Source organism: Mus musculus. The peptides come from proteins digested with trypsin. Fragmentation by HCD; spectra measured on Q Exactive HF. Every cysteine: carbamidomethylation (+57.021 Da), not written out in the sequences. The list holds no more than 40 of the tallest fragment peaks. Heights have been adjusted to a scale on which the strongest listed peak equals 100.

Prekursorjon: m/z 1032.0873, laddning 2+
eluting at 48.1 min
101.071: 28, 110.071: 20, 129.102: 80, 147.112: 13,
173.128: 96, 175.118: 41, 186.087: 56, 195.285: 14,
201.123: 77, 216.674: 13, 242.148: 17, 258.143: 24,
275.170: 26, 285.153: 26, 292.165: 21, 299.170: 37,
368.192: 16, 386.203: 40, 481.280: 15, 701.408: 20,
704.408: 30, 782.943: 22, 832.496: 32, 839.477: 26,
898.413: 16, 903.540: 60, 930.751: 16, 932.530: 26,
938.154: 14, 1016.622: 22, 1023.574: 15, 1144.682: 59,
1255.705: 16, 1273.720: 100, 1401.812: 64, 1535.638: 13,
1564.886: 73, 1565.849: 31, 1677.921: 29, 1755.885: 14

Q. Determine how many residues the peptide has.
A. 18 residues long.

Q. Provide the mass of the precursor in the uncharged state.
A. Subtract 1.00728 from the m/z and multiply the result by 2: 2062.160 Da.

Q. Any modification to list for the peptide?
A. Modifications to report: none.

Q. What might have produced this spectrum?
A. TVGQLYKEQLAKLMATLR
Chance of being right: 99%

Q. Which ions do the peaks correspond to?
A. [(101.07, "immonium Q"), (173.13, "a2"), (175.12, "y1"), (186.09, "GQ internal"), (201.12, "b2"), (242.15, "QL internal"), (258.14, "b3"), (285.15, "VGQ internal"), (292.17, "YK internal"), (299.17, "GQL internal"), (368.19, "b4-H2O"), (386.20, "b4"), (481.28, "b5-H2O"), (701.41, "y12++"), (704.41, "y6"), (782.94, "y13++"), (832.50, "y7"), (839.48, "y14++"), (903.54, "y8"), (1016.62, "y9"), (1023.57, "p-NH3++"), (1144.68, "y10"), (1255.71, "y11-H2O"), (1273.72, "y11"), (1401.81, "y12"), (1564.89, "y13")]

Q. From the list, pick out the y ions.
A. y1, y6, y7, y8, y9, y10, y11, y12, y13 and y14.

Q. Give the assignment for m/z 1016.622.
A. That's y9 at m/z 1016.622, in other words the last 9 residues (LAKLMATLR), charge 1+.